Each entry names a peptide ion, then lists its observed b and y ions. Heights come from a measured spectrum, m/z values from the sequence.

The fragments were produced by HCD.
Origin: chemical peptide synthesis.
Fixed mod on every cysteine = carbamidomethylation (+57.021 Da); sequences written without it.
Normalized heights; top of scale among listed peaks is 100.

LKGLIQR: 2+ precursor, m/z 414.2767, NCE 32
175.119[7] <y1>
242.186[3] <b2>
299.208[1] <b3>
303.178[3] <y2>
357.735[14] <y6^2>
416.262[6] <y3>
529.346[5] <y4>
586.367[100] <y5>
714.462[11] <y6>

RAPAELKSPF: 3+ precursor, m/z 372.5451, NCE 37
166.086[10] <y1>
228.146[100] <b2>
263.139[45] <y2>
325.198[3] <b3>
350.171[13] <y3>
396.235[46] <b4>
427.248[8] <b8^2>
478.266[5] <y4>
480.263[2] <y9^2>
525.278[34] <b5>
638.362[10] <b6>
766.457[2] <b7>

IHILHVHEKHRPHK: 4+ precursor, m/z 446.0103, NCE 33
147.113[17] <y1>
251.150[100] <b2>
364.234[25] <b3>
510.964[18] <y12^3>
534.794[44] <y8^2>
556.650[42] <y13^3>
584.328[22] <y9^2>
652.858[27] <y10^2>
700.905[22] <b11^2>
709.400[46] <y11^2>
765.942[18] <y12^2>
802.479[19] <y6>

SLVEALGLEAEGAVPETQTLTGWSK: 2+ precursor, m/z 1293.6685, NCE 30
201.123[7] <b2>
234.145[6] <y2>
300.192[5] <b3>
420.224[3] <y3>
429.234[6] <b4>
477.246[11] <y4>
500.271[16] <b5>
578.293[17] <y5>
613.356[11] <b6>
670.377[19] <b7>
691.377[9] <y6>
783.461[12] <b8>
792.425[10] <y7>
912.504[11] <b9>
920.484[4] <y8>
983.541[7] <b10>
1021.531[10] <y9>
1112.583[5] <b11>
1150.574[1] <y10>
1169.605[4] <b12>
1240.642[4] <b13>
1247.627[100] <y11>
1339.710[1] <b14>
1346.695[16] <y12>
1417.732[6] <y13>
1474.754[17] <y14>
1603.796[7] <y15>
1674.833[5] <y16>
1803.876[3] <y17>

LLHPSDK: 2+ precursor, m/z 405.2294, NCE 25
147.113[37] <y1>
227.175[19] <b2>
262.140[2] <y2>
292.145[94] <y5^2>
348.687[17] <y6^2>
349.172[11] <y3>
364.234[52] <b3>
446.225[100] <y4>
583.283[63] <y5>
663.346[9] <b6>
696.367[15] <y6>

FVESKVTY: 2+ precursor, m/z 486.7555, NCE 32
182.081[54] <y1>
247.144[81] <b2>
283.129[29] <y2>
376.187[9] <b3>
382.197[7] <y3>
413.221[2] <y7^2>
463.219[5] <b4>
510.292[29] <y4>
591.314[5] <b5>
597.324[51] <y5>
726.367[100] <y6>
791.430[6] <b7>
825.435[22] <y7>

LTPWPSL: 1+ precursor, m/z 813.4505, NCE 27
215.139[1] <b2>
219.134[1] <y2>
312.192[3] <b3>
316.187[100] <y3>
498.271[12] <b4>
502.266[6] <y4>
595.324[3] <b5>
599.319[68] <y5>
682.356[5] <b6>
700.366[5] <y6>

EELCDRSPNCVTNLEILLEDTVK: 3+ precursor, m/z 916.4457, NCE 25
147.113[13] <y1>
259.092[13] <b2>
347.229[8] <y3>
462.256[13] <y4>
591.298[45] <y5>
631.250[26] <b10^2>
680.785[21] <b11^2>
704.383[61] <y6>
731.308[34] <b12^2>
788.330[21] <b13^2>
817.467[82] <y7>
844.872[61] <b14^2>
890.367[11] <b7>
909.393[53] <b15^2>
929.485[11] <y16^2>
930.551[89] <y8>
965.935[37] <b16^2>
1022.477[16] <b17^2>
1059.593[100] <y9>
1108.565[21] <y19^2>
1172.677[42] <y10>
1188.580[26] <y20^2>
1245.122[16] <y21^2>
1286.720[37] <y11>
1360.562[18] <b11>
1387.768[58] <y12>

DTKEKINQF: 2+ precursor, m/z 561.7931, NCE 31
166.086[88] <y1>
217.082[42] <b2>
294.145[28] <y2>
345.177[13] <b3>
408.188[26] <y3>
415.224[18] <b7^2>
453.756[67] <y7^2>
474.219[51] <b4>
479.254[30] <b8^2>
504.280[95] <y8^2>
521.272[10] <y4>
602.314[28] <b5>
649.367[35] <y5>
715.398[47] <b6>
778.409[100] <y6>
829.441[36] <b7>
906.504[53] <y7>

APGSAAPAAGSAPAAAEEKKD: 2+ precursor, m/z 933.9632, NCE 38
169.097[51] <b2>
226.119[18] <b3>
262.140[28] <y2>
313.151[77] <b4>
384.188[100] <b5>
390.235[24] <y3>
455.225[55] <b6>
519.277[13] <y4>
552.278[12] <b7>
623.315[18] <b8>
648.320[11] <y5>
658.328[2] <y14^2>
694.352[16] <b9>
706.854[6] <y15^2>
719.357[16] <y6>
751.373[1] <b10>
790.394[12] <y7>
838.405[5] <b11>
861.431[3] <y8>
909.442[6] <b12>
958.484[56] <y9>
1029.521[10] <y10>
1077.532[1] <b14>
1116.553[5] <y11>
1173.575[18] <y12>
1244.612[12] <y13>
1315.649[8] <y14>
1412.702[43] <y15>
1483.739[5] <y16>
1698.829[2] <y19>

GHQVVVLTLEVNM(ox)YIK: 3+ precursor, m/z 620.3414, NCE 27
147.113[20] <y1>
195.088[7] <b2>
260.197[6] <y2>
310.679[3] <b6^2>
323.146[7] <b3>
367.221[4] <b7^2>
392.207[1] <y6^2>
417.745[15] <b8^2>
422.215[13] <b4>
423.260[4] <y3>
474.287[1] <b9^2>
513.270[6] <y8^2>
521.283[29] <b5>
538.809[4] <b10^2>
563.794[2] <y9^2>
570.296[4] <y4>
620.352[100] <b6>
684.339[37] <y5>
718.882[5] <b13^2>
719.405[14] <y12^2>
733.436[28] <b7>
783.407[48] <y6>
834.483[24] <b8>
912.450[65] <y7>
947.567[4] <b9>
1025.534[23] <y8>
1076.610[7] <b10>
1126.581[19] <y9>
1239.665[1] <y10>

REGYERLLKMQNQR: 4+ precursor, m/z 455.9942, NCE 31
175.119[24] <y1>
273.143[3] <y4^2>
286.151[12] <b2>
303.178[24] <y2>
338.663[12] <y5^2>
343.172[12] <b3>
396.193[22] <b6^2>
396.233[9] <y9^3>
402.711[9] <y6^2>
417.220[88] <y3>
426.233[22] <b10^3>
439.247[3] <y10^3>
452.735[26] <b7^2>
459.253[12] <y7^2>
468.919[9] <b11^3>
506.236[14] <b4>
506.933[5] <b12^3>
509.277[88] <b8^2>
512.609[12] <y12^3>
515.795[9] <y8^2>
545.279[60] <y4>
549.619[9] <b13^3>
555.623[16] <y13^3>
573.325[100] <b9^2>
635.278[9] <b5>
638.845[9] <b10^2>
676.320[17] <y5>
702.874[3] <b11^2>
759.896[2] <b12^2>
768.409[5] <y12^2>
804.414[2] <y6>
832.930[3] <y13^2>